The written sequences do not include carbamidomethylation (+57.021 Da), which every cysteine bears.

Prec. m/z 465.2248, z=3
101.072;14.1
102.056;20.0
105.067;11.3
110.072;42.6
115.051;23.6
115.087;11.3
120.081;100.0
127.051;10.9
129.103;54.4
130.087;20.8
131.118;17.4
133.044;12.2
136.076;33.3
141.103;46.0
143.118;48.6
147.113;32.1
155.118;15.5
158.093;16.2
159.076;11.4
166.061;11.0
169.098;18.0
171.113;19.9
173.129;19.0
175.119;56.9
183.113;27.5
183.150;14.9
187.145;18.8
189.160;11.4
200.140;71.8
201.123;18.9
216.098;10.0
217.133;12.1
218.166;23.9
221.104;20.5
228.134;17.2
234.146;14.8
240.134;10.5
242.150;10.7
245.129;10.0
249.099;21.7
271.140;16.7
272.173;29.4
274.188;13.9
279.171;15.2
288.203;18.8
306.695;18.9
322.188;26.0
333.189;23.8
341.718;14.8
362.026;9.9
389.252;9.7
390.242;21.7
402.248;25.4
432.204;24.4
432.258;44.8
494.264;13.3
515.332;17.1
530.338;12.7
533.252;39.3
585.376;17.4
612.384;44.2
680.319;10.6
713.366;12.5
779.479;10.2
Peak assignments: y1 +R = 175.12; y2 +P = 272.17; y3 +C = 432.20; y4 +T = 533.25; y5 +F = 680.32; b2 +NL = 228.13; y1-NH3 = 158.09; a2 = 200.14; imm. E = 102.06; imm. F = 120.08; imm. C(cam) = 133.04
Hits:
  NLK[GG]EDFTCPR (99%)
Modifications: a diglycine remnant of ubiquitin on K3
Chemical formula: C58H92N18O20S
Precursor error: +5.0 ppm
Explained intensity: 27%
Backbone bonds with an ion: 6 of 9
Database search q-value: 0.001
From protein: SANT and BTB domain regulator of class switch recombination (SANBR, Q6NSI8)
Residues: 157-166
Taxon: Homo sapiens

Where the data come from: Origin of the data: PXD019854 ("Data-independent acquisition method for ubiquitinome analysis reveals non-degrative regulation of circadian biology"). Sample origin: Homo sapiens. Recorded for this sample: strain: U2OS; material: cells; treatment: MG132 (proteasome inhibitor); dose: 10 µM; time: 4 h; medium: DMEM with 10% fetal bovine serum; extract: diGly (K-ε-GG) antibody enrichment; fraction: pool P1. Protease for the digest: trypsin. MS2 spectra: HCD, acquired on Q Exactive.